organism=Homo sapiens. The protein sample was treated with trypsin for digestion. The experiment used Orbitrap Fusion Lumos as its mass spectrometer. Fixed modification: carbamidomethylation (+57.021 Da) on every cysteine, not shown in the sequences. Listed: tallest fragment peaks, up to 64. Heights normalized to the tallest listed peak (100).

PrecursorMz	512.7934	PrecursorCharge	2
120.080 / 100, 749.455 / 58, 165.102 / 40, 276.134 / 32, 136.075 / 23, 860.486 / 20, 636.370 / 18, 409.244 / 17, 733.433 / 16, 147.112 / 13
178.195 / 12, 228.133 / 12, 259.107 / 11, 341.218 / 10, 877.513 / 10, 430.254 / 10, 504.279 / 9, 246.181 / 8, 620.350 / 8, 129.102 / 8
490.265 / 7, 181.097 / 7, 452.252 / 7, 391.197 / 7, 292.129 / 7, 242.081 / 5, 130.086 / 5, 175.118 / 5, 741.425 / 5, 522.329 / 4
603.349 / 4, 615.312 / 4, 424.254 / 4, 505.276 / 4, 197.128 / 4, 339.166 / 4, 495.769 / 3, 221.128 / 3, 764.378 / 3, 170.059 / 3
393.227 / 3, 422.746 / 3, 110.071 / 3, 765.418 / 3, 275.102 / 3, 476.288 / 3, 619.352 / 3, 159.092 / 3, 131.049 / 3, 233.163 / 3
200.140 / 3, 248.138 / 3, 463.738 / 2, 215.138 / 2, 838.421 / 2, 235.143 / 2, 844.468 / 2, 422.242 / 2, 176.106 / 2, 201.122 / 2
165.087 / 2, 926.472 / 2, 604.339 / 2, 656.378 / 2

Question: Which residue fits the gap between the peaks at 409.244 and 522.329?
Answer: The spacing comes out at 113.085. That corresponds to leucine or isoleucine (L/I), residue mass 113.084.

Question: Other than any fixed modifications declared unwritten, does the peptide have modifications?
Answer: Modifications to report: none.

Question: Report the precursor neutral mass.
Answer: Neutral mass = 2 × (m/z − 1.00728) = 1023.572 Da.

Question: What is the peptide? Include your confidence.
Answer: FQINIYVK
Assignment confidence: 99%

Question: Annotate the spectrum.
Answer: 120.080 -> imm F; 129.102 -> y1-H2O; 130.086 -> y1-NH3; 136.075 -> imm Y; 147.112 -> y1; 200.140 -> internal-IN-CO; 228.133 -> internal-IN; 246.181 -> y2; 248.138 -> a2; 259.107 -> b2-NH3; 276.134 -> b2; 341.218 -> internal-INI; 391.197 -> internal-NIY; 409.244 -> y3; 490.265 -> internal-NIYV; 504.279 -> p-NH3²⁺; 522.329 -> y4; 636.370 -> y5; 749.455 -> y6; 860.486 -> y7-NH3; 877.513 -> y7